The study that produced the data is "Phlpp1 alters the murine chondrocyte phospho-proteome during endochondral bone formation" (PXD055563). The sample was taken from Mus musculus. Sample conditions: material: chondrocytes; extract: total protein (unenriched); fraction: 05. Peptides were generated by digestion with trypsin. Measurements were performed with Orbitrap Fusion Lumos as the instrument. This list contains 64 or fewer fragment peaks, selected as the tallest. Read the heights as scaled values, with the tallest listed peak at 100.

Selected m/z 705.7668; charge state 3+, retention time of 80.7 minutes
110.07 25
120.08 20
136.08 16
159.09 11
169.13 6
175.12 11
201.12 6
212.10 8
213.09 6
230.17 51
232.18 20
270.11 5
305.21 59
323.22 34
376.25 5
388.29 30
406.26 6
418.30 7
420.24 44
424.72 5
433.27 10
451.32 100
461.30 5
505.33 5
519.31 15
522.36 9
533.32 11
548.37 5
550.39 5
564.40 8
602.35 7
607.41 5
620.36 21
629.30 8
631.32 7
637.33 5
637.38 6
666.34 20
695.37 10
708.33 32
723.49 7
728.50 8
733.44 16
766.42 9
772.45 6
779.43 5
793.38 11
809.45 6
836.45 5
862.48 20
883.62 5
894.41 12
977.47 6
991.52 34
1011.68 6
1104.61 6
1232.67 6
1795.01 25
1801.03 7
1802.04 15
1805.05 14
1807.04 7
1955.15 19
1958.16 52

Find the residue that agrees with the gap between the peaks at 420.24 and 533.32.
Here the gap is 113.08, a match for leucine or isoleucine (L/I) with its residue mass of 113.08.

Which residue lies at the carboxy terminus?
K (lysine).

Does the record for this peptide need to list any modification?
Yes, the following: a TMTpro tag on the N-terminus, a TMTpro tag on K9 and a TMTpro tag on K10.

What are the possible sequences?
(tmtpro)-DLSLEEIQK(tmtpro)K(tmtpro) - 99%

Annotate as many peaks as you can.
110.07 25 ?
120.08 20 ?
136.08 16 ?
159.09 11 ?
169.13 6 ?
175.12 11 ?
201.12 6 ?
212.10 8 ?
213.09 6 ?
230.17 51 ?
232.18 20 ?
270.11 5 ?
305.21 59 cleaved tag
323.22 34 ?
376.25 5 ?
388.29 30 ?
406.26 6 ?
418.30 7 ?
420.24 44 b1
424.72 5 ?
433.27 10 ?
451.32 100 y1
461.30 5 ?
505.33 5 a2
519.31 15 ?
522.36 9 ?
533.32 11 b2
548.37 5 ?
550.39 5 ?
564.40 8 ?
602.35 7 b3-H2O
607.41 5 ?
620.36 21 b3
629.30 8 ?
631.32 7 ?
637.33 5 ?
637.38 6 ?
666.34 20 ?
695.37 10 ?
708.33 32 ?
723.49 7 ?
728.50 8 ?
733.44 16 b4
766.42 9 ?
772.45 6 ?
779.43 5 ?
793.38 11 ?
809.45 6 ?
836.45 5 ?
862.48 20 b5
883.62 5 y2
894.41 12 ?
977.47 6 ?
991.52 34 b6
1011.68 6 y3
1104.61 6 b7
1232.67 6 b8
1795.01 25 ?
1801.03 7 ?
1802.04 15 ?
1805.05 14 ?
1807.04 7 ?
1955.15 19 ?
1958.16 52 ?

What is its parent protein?
Stathmin (Stmn1, P54227), residues 44 to 53; it is shared, with other genes numbering 1.

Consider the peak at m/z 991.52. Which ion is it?
m/z 991.52 is labelled b6, which refers to the first 6 residues (DLSLEE), charge 1+.

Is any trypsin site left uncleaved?
1 (after K9).